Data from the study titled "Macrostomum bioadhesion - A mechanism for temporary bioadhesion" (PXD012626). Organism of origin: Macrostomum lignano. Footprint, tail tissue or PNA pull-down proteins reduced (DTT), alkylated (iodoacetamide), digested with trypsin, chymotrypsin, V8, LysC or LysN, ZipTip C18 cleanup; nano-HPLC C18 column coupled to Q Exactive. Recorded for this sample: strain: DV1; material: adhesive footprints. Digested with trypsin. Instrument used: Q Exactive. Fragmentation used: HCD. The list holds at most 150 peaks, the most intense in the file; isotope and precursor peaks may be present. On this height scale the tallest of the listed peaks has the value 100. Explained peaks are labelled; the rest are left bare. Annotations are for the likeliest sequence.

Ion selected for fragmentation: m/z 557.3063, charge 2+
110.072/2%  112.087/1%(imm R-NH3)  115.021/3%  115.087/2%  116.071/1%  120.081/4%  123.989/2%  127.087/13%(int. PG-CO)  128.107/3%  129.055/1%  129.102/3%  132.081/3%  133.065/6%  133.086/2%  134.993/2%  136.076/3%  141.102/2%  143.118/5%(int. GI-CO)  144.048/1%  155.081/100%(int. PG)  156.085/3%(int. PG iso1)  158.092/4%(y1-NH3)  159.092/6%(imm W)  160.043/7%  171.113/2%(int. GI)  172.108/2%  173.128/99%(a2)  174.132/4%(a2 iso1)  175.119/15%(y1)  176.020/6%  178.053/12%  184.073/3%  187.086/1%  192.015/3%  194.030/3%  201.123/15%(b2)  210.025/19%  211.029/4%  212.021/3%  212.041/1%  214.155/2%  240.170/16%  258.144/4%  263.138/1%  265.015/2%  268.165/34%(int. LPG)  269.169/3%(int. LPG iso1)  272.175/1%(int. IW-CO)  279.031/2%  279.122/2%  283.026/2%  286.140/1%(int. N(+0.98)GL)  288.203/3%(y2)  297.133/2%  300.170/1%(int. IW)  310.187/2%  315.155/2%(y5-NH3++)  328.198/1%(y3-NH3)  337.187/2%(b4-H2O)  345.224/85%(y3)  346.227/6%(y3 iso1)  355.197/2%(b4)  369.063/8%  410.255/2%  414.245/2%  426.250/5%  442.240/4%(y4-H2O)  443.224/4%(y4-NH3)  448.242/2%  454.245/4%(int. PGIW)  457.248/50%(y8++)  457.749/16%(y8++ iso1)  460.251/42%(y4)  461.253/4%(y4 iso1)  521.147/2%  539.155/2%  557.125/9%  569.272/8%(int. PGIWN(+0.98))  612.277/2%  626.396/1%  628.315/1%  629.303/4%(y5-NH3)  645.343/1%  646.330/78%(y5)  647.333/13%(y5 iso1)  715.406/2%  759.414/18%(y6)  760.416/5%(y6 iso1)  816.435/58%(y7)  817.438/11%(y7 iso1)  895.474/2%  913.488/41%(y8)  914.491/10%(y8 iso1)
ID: SLPGIWN(+0.98)GLR 0.99
Elemental formula: C51H80N14O14; Share of listed intensity explained: 81%; Precursor neutral mass: 1112.598 Da; Residues the ladder does not order: S1-L2